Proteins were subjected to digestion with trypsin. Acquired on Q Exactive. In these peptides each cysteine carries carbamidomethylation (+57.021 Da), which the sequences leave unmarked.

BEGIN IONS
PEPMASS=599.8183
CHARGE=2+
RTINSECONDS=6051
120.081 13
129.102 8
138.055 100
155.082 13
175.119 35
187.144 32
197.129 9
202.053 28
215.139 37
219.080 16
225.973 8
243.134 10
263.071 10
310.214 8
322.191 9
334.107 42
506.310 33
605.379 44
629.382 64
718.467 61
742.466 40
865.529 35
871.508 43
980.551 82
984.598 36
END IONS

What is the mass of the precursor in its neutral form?
(m/z − 1.00728) × 2 = 1197.622 Da.

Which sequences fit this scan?
AM(+15.99)DFLVALFR - 0.99

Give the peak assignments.
980.551 = y8, 718.467 = y6, 605.379 = y5, 334.107 = b3, 865.529 = y7, 175.119 = y1, 506.310 = y4, 219.080 = b2, 120.081 = imm. F, 155.082 = b2-CH4SO, 263.071 = int(M(+15.99)D), 322.191 = y2
Another precursor seems to contribute: ITLELPMILR [z=2] - 215.139 = b2, 629.382 = y5, 742.466 = y6, 871.508 = y7, 984.598 = y8